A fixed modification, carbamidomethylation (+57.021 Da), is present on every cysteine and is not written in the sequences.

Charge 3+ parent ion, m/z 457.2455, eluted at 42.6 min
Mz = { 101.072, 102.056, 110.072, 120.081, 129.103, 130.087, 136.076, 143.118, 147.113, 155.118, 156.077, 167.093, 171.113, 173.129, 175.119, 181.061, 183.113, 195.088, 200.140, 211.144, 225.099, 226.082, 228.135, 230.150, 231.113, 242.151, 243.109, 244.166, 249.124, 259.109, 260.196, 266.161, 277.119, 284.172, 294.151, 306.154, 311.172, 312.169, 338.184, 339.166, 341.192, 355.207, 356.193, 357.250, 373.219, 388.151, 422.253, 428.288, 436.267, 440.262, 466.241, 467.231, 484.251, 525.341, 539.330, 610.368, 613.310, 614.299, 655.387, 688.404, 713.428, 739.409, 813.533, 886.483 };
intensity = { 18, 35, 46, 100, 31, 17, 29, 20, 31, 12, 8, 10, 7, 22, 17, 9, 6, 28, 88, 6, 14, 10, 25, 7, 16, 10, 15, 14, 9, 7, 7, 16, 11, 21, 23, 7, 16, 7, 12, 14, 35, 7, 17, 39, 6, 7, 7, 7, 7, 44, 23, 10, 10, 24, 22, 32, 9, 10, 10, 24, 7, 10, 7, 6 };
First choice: QNIQFEAVVGHK
Reliability: 99%
Modifications: none | Molecular formula: C61H96N18O18 | Calculated mass: 1368.7150 Da | Matched intensity: 69% | Backbone bonds with an ion: 10 of 11 | Protein match: 17-beta-hydroxysteroid dehydrogenase 13 (HSD17B13, Q7Z5P4) | Location: 285-296 | Observed mass: 1368.715 Da | Order not fixed by the main ion series: Q1-N2
Fragment matches:
m/z 147.113: y(1)+
m/z 284.172: y(2)+
m/z 341.192: y(3)+
m/z 440.262: y(4)+
m/z 539.330: y(5)+
m/z 610.368: y(6)+
m/z 739.409: y(7)+
m/z 886.483: y(8)+
m/z 243.109: b(2)+
m/z 356.193: b(3)+
m/z 484.251: b(4)+
m/z 129.103: y(1)-H2O+
m/z 130.087: y(1)-NH3+
m/z 266.161: y(2)-H2O+
m/z 422.253: y(4)-H2O+
m/z 225.099: b(2)-H2O+
m/z 226.082: b(2)-NH3+
m/z 338.184: b(3)-H2O+
m/z 339.166: b(3)-NH3+
m/z 466.241: b(4)-H2O+
m/z 613.310: b(5)-H2O+
m/z 614.299: b(5)-NH3+
m/z 101.072: a(1)+
m/z 143.118: internal AV-CO
m/z 167.093: internal GH-CO
m/z 171.113: internal AV
m/z 195.088: internal GH
m/z 200.140: internal NI-CO
m/z 228.135: internal NI
m/z 242.151: internal IQ
m/z 249.124: internal FE-CO
m/z 259.109: internal FE-H2O
m/z 277.119: internal FE
m/z 102.056: imm(E)
m/z 110.072: imm(H)
m/z 120.081: imm(F)

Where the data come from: Sampled organism(s): Homo sapiens. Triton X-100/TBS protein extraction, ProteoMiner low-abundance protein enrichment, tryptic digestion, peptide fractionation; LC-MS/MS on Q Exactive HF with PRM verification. Experimental condition: material: liver tissue; method: LC-MS/MS, Q Exactive HF. Note that fragmentation was by HCD.